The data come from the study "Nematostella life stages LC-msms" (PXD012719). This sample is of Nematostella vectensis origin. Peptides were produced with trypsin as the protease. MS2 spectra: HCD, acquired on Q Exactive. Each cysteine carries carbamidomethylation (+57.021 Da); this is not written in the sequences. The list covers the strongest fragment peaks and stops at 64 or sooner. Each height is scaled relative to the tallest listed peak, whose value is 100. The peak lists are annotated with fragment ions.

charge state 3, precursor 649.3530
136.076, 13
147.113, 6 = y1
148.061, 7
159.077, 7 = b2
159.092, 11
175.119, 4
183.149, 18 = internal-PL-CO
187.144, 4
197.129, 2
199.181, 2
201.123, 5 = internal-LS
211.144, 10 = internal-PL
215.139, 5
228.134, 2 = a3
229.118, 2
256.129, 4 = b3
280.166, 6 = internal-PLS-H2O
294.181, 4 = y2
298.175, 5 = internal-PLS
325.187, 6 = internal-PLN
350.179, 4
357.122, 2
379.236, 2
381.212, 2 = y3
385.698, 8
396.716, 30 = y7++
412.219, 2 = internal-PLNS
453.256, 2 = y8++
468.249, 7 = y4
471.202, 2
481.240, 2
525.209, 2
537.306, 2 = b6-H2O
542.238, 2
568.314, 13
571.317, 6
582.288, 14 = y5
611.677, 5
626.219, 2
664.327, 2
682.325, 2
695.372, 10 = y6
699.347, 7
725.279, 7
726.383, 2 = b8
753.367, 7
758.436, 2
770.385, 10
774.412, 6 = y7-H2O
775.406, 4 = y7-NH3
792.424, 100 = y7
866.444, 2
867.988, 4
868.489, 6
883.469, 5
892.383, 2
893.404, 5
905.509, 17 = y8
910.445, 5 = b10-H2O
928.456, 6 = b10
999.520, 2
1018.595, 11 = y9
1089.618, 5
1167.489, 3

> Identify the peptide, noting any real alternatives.
- SAPLSVGNMALLPLNSSFK	confident